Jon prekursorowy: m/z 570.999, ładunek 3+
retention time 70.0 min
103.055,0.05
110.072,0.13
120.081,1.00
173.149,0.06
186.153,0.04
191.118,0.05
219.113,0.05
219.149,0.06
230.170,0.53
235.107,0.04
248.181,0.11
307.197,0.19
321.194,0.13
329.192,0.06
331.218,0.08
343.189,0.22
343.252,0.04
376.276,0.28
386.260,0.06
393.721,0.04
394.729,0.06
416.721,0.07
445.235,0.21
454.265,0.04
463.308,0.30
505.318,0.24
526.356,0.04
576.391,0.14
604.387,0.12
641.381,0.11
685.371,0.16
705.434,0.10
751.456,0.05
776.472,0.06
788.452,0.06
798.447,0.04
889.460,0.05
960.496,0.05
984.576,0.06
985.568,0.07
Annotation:
120.08  immonium F
230.17  cleaved tag
376.28  y1
394.73  b5 2+
463.31  y2
526.36  internal PK(tmt)A
576.39  y3
641.38  internal PK(tmt)AD
705.43  y4
776.47  y5
788.45  b5
Interpretation: FPK(tmt)ADFAEISK(tmt) 0.99
Calculated monoisotopic mass: 1709.9758 Da | Matched intensity: 51% | Bonds covered: 6 of 10 | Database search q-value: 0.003 | From protein: Albumin (ALB, P49822) | Position in protein: 247-257 | Protein's organism: Canis lupus | Measured neutral mass: 1709.975 Da

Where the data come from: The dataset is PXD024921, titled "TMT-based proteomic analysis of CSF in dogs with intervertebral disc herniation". The sample material stems from Canis lupus familiaris. Conditions of this sample: material: cerebrospinal fluid; multiplexed groups: intervertebral disc herniation and healthy control, with pooled internal standard. Protease for the digest: trypsin. Source instrument: Q Exactive Plus.